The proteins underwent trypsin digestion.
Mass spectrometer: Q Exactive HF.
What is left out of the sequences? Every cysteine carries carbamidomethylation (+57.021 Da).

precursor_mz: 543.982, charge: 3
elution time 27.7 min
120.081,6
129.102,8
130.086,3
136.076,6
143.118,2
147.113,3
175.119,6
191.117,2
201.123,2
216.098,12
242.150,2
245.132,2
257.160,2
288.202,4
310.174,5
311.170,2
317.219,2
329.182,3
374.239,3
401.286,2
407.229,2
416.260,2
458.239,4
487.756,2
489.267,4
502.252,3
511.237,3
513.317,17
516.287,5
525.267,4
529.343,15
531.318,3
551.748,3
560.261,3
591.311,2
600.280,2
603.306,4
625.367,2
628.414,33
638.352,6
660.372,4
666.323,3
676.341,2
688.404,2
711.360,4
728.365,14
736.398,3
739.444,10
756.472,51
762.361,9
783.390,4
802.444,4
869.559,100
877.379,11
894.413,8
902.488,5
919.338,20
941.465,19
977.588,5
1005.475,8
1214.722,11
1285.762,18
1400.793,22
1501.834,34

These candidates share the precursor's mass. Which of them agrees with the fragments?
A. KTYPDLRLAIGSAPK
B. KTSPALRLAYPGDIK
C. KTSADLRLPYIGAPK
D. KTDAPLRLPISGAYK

D; KTDAPLRLPISGAYK. In terms of matched b and y ions, the counts are 5 for A, 3 for B, 3 for C and 9 for D.

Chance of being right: 99%
Peak identities: y1-H2O at 129.102; y1-NH3 at 130.086; Imm-Y at 136.076; y1 at 147.113; y2 at 310.174; y6-NH3^2 at 311.170; y5 at 525.267; b12^2 at 625.367; y6 at 638.352; y11 at 1214.722; y12 at 1285.762; y13 at 1400.793; y14 at 1501.834
Likely interfering peptide: SQLQVQIIR [z=2] - y1 at 175.119; b2 at 216.098; y2 at 288.202; b3 at 329.182; y3 at 401.286; y4 at 529.343; y5 at 628.414; y6 at 756.472; y7 at 869.559